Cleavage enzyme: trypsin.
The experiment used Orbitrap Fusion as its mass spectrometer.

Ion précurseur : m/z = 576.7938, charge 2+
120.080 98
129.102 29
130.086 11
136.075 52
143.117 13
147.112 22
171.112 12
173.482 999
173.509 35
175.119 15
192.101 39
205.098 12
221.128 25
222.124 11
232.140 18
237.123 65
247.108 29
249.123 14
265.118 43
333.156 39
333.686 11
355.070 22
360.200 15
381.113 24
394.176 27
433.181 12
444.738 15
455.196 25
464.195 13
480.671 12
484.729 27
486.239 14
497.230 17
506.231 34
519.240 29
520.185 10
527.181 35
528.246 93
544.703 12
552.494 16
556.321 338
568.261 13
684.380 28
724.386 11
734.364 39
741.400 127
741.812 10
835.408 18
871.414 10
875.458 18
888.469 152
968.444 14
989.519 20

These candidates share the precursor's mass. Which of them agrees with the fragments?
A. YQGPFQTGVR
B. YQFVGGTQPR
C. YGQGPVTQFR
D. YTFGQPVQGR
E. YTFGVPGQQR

Option D.

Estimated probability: 99%
Interpreted peaks:
* 175.119 = y1
* 232.140 = y2
* 360.200 = y3
* 556.321 = y5
* 684.380 = y6
* 741.400 = y7
* 888.469 = y8
* 444.738 = y8²⁺
* 989.519 = y9
* 265.118 = b2
* 247.108 = b2-H2O
* 394.176 = b3-H2O
* 237.123 = a2
* 333.156 = internal FGQ
* 120.080 = imm. F
* 136.075 = imm. Y